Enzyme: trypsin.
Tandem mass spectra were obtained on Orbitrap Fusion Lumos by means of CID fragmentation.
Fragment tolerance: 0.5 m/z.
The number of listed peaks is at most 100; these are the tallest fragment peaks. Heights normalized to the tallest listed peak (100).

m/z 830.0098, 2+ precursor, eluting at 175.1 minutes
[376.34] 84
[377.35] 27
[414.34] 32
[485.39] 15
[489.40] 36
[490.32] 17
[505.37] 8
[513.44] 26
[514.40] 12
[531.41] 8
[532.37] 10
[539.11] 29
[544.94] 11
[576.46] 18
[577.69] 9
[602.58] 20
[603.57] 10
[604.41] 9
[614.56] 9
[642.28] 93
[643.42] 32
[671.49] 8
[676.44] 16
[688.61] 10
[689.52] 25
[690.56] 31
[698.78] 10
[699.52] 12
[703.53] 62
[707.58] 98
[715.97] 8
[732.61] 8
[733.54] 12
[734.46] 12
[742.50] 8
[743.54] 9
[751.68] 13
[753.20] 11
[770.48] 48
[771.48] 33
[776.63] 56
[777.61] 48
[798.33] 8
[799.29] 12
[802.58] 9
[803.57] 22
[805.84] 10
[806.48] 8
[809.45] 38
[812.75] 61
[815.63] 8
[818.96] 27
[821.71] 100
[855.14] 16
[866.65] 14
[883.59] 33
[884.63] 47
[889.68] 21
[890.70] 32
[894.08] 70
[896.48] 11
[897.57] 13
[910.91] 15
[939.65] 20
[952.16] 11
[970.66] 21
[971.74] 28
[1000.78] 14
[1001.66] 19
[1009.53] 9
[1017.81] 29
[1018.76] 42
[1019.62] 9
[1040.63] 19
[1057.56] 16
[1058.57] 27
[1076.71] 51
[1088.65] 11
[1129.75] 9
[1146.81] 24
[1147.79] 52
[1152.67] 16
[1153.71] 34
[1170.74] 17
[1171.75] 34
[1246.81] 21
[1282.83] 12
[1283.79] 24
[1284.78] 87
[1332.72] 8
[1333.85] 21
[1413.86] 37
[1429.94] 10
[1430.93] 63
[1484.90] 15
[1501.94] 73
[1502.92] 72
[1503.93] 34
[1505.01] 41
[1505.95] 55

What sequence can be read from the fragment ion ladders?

Precursor (2+) at m/z 830.0098: neutral mass 1658.005 Da.

y series | from C-terminus | start H2O + H+ (19.018):
y1 376.34: +357.32 = K(+229.16)
y2 489.40: +113.06 = L/I
y3 602.58: +113.18 = L/I
y4 689.52: +86.94 = S
y5 776.63: +87.11 = S
y6 889.68: +113.05 = L/I
y7 1017.81: +128.13 = Q
y8 1146.81: +129.00 = E
y(n) 1332.72: +185.91 = maybe W, or A + D, or E + G, or S + V; order not shown
Last y ion to whole peptide (MH+): 326.29 = P with the terminal +229.16

Take a proton (1.007) as the start and read the b series from the N-terminus:
b2 414.34: +413.33 = maybe A + L/I, or P + S, after taking off the terminal +229.16; order not shown
b3 513.44: +99.10 = V
b4 642.28: +128.84 = E
b5 770.48: +128.20 = Q
b6 883.59: +113.11 = L/I
b7 970.66: +87.07 = S
b8 1057.56: +86.90 = S
b9 1170.74: +113.18 = L/I
b10 1283.79: +113.05 = L/I
Last b ion to MH+ minus water: 357.21 = K(+229.16)

b 414.34 plus y 1332.72 differs from the neutral mass plus two protons by 87.04 = S

Spectrum assigned to [TMT6plex]-PSVEQLSSLIK[TMT6plex] (calc. 1658.002 Da). Telling L from I takes more than these masses.

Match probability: 0.99
Peak identities:
  376.34 y1
  377.35 y1 isotope
  414.34 b2
  485.39 a3
  489.40 y2
  513.44 b3
  602.58 y3
  603.57 y3 isotope
  642.28 b4
  643.42 b4 isotope
  671.49 y4-H2O
  689.52 y4
  742.50 a5
  770.48 b5
  776.63 y5
  883.59 b6
  889.68 y6
  970.66 b7
  1017.81 y7
  1040.63 b8-NH3
  1057.56 b8
  1129.75 y8-NH3
  1146.81 y8
  1152.67 b9-H2O
  1153.71 b9-NH3
  1170.74 b9
  1283.79 b10
  1332.72 y10